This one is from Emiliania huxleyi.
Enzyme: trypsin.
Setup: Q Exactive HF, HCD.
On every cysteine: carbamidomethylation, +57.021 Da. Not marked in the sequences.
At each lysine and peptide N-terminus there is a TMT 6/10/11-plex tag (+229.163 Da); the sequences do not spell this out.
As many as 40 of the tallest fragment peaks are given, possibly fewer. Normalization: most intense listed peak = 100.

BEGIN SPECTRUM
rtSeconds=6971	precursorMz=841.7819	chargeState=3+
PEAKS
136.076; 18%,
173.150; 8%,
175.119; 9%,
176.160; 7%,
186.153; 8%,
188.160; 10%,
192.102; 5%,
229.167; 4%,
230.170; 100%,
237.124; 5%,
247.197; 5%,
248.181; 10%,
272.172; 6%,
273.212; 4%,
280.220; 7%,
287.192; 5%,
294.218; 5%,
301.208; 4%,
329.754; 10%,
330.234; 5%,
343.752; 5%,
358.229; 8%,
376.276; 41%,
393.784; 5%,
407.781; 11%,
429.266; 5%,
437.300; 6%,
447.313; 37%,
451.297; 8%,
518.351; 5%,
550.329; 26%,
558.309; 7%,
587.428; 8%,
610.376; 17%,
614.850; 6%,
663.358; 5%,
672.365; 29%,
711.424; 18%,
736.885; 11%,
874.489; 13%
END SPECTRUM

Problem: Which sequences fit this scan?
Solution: KVQSM[Oxidation]DEDELYTYAK, confident, 99%

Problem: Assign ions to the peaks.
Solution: Y immonium = 136.08 | whole tag = 230.17 | b(1)²⁺ = 294.22 | b(2)²⁺ = 343.75 | y(1) = 376.28 | b(3)²⁺ = 407.78 | y(2) = 447.31 | b(4)²⁺ = 451.30 | b(1) = 587.43 | y(3) = 610.38 | y(4) = 711.42 | y(5) = 874.49

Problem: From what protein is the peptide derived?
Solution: pyridoxal 5'-phosphate synthase (glutamine hydrolyzing) (EMIHUDRAFT_426056, R1BXE3), residues 174 to 188.

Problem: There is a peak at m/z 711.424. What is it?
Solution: The ion y(4) accounts for m/z 711.424: the last 4 residues (TYAK), charge 1+.

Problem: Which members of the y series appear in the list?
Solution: y1, y2, y3, y4 and y5.

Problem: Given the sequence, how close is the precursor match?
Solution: By calculation the m/z is 841.7800, which means an error of +2.2 ppm.